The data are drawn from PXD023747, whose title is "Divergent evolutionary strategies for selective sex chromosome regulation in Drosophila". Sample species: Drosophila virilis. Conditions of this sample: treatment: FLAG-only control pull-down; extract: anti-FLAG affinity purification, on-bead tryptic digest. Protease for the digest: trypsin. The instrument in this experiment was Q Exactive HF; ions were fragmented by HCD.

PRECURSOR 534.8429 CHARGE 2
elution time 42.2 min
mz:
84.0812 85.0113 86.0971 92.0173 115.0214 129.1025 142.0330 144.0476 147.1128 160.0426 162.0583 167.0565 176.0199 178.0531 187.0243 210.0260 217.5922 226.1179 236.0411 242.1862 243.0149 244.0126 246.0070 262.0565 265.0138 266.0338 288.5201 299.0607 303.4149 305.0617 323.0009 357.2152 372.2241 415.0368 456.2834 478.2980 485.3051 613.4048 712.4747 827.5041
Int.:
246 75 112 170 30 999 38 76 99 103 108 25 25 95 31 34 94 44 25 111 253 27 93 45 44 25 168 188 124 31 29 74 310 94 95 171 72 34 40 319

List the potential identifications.
* LKDVKLPQK - 0.99

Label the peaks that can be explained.
129.1025 = y1-H2O, 827.5041 = y7, 372.2241 = y3, 84.0812 = K-NH3 immonium, 478.2980 = y8²⁺, 86.0971 = L/I immonium, 242.1862 = b2, 147.1128 = y1, 456.2834 = b4, 357.2152 = b3, 485.3051 = y4, 712.4747 = y6, 613.4048 = y5

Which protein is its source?
Ribosomal L1 domain-containing protein CG13096 (Dvir\GJ18198, B4M8W4), residues 66 to 74.

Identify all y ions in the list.
y1, y3, y4, y5, y6, y7 and y8.

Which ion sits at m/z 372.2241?
Peak at m/z 372.2241, assigned y3: the last 3 residues (PQK), charge 1+.

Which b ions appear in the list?
b2, b3 and b4.